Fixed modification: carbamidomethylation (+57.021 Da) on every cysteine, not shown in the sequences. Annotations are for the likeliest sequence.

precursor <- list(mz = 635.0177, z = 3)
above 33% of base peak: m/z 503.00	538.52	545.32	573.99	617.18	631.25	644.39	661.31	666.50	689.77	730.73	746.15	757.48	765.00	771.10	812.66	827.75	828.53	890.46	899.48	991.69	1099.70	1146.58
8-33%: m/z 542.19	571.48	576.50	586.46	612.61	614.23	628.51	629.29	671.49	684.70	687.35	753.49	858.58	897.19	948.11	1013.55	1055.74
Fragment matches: y5 (545.32), y6 (644.39), y7 (757.48), y8 (828.53), y9 (899.48), y10 (1013.55), y11²⁺ (571.48), b5 (661.31), b7 (890.46), b8²⁺ (503.00), b9²⁺ (538.52), b10 (1146.58), b10²⁺ (573.99), precursor-H2O³⁺ (629.29)
Sequence: VRYLETQNAALVAELGR
Estimated probability: 0.99
Other contenders: n/a
Chemical formula: C83H139N25O26; Theoretical neutral mass: 1902.0323 Da; Mass error: -0.5 ppm; Share of listed intensity explained: 45%; Bond coverage: 8 of 16; Species: Pogona vitticeps; Precursor neutral mass: 1902.031 Da

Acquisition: Species sampled: Pogona vitticeps. The digestion used trypsin. Data acquired on Orbitrap Fusion Lumos. MS2 resolution: low (0.5 m/z tolerance).